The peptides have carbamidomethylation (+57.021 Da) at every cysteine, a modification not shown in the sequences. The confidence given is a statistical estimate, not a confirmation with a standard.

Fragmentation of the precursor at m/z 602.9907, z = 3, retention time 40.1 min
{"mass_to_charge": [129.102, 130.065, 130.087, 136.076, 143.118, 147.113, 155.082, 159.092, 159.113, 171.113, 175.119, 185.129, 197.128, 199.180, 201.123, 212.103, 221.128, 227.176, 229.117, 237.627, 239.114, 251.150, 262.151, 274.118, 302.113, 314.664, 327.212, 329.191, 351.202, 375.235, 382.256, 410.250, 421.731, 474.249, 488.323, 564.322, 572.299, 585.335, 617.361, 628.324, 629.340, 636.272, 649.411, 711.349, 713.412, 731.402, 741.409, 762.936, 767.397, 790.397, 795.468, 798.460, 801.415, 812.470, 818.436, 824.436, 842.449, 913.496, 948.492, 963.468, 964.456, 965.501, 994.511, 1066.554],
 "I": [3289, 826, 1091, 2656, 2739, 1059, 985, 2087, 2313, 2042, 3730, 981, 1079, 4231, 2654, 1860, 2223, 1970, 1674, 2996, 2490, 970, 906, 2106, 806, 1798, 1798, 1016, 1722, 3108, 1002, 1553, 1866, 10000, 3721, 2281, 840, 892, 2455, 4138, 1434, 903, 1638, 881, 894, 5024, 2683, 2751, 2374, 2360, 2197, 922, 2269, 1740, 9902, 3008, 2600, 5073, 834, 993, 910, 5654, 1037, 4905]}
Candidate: RGLM(+15.99)PGLTFSNELISR
Match confidence: very strong
Modified residues: oxidation on M4
Monoisotopic mass: 1805.9458 Da
Matched intensity: 63%
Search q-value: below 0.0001
Measured neutral mass: 1805.950 Da
Residues whose order the peaks leave open: R1-L3, P5-G6
Interpreted peaks:
m/z 175.119: y1
m/z 262.151: y2
m/z 375.235: y3
m/z 488.323: y4
m/z 617.361: y5
m/z 731.402: y6
m/z 818.436: y7
m/z 965.501: y8
m/z 1066.554: y9
m/z 327.212: b3
m/z 474.249: b4
m/z 237.627: b4^2+
m/z 628.324: b6
m/z 314.664: b6^2+
m/z 741.409: b7
m/z 842.449: b8
m/z 421.731: b8^2+
m/z 801.415: y7-NH3
m/z 948.492: y8-NH3
m/z 410.250: b4-CH4SO
m/z 229.117: b4-NH3^2+
m/z 564.322: b6-CH4SO
m/z 824.436: b8-H2O
m/z 713.412: a7
m/z 143.118: int. GL-CO
m/z 155.082: int. PG
m/z 171.113: int. GL
m/z 199.180: int. LI-CO
m/z 201.123: int. IS
m/z 227.176: int. LI

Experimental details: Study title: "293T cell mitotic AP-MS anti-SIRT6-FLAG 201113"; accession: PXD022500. Sampled organism(s): Homo sapiens. Enzyme: trypsin. The spectra come from Q Exactive HF, and fragmentation was by HCD.